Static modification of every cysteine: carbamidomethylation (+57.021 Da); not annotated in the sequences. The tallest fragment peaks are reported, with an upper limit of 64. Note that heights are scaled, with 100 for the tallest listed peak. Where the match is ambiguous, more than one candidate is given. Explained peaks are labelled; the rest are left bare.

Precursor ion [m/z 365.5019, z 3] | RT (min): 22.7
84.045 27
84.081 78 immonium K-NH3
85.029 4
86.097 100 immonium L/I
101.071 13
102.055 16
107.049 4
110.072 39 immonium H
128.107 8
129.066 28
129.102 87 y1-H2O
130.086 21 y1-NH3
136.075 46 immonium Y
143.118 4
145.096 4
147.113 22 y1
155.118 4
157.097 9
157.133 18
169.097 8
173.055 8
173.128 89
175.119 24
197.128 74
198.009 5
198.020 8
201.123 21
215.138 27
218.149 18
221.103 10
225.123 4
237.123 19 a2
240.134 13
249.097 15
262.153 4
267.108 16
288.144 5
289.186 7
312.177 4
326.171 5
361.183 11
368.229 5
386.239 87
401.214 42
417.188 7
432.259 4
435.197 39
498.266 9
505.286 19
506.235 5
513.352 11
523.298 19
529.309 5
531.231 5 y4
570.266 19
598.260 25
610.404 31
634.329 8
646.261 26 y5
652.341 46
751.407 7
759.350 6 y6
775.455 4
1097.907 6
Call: TYALDCSHK - 0.99
PTMs: only the fixed ones
Calculated monoisotopic mass: 1093.4862 Da
Intensity explained: 33%
Backbone bonds with an ion: 4 of 8
Organism: Schistosoma mansoni
Neutral mass: 1093.484 Da
Probable second peptide in the scan: EITVEHPAAK, charge 3, m/z 365.53; its peaks: 218.149 [y2], 289.186 [y3], 386.239 [y4], 523.298 [y5], 652.341 [y6], 751.407 [y7]

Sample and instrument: The sample is from Schistosoma mansoni. Recorded for this sample: material: esophageal fragment of adult worm; time: adult, 45 days after mouse infection. Protease for the digest: trypsin. Data acquired on Q Exactive HF.